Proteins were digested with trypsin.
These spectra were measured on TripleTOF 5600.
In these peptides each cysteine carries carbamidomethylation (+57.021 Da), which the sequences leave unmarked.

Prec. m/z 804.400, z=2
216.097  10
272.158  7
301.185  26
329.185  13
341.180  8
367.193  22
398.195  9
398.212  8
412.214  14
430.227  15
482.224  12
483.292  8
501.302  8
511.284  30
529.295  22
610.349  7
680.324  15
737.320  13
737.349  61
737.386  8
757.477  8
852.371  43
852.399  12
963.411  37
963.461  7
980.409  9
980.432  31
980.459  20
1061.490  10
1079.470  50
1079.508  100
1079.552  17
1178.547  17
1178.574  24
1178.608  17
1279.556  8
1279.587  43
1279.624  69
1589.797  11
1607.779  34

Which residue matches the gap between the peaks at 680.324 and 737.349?
The residue matching the gap of 57.025 is glycine (G), residue mass 57.021.

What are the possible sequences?
ASGITVVQDGPTDYGK, 0.99

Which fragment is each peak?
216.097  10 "b3"
272.158  7 "internal-GIT"
301.185  26 "a4"
329.185  13 "b4"
341.180  8 "?"
367.193  22 "y3"
398.195  9 "?"
398.212  8 "?"
412.214  14 "b5-H2O"
430.227  15 "b5"
482.224  12 "y4"
483.292  8 "?"
501.302  8 "a6"
511.284  30 "b6-H2O"
529.295  22 "b6"
610.349  7 "b7-H2O"
680.324  15 "y6"
737.320  13 "?"
737.349  61 "y7"
737.386  8 "?"
757.477  8 "?"
852.371  43 "y8"
852.399  12 "?"
963.411  37 "y9-NH3"
963.461  7 "?"
980.409  9 "?"
980.432  31 "y9"
980.459  20 "?"
1061.490  10 "y10-H2O"
1079.470  50 "?"
1079.508  100 "y10"
1079.552  17 "?"
1178.547  17 "?"
1178.574  24 "y11"
1178.608  17 "?"
1279.556  8 "?"
1279.587  43 "?"
1279.624  69 "y12"
1589.797  11 "?"
1607.779  34 "?"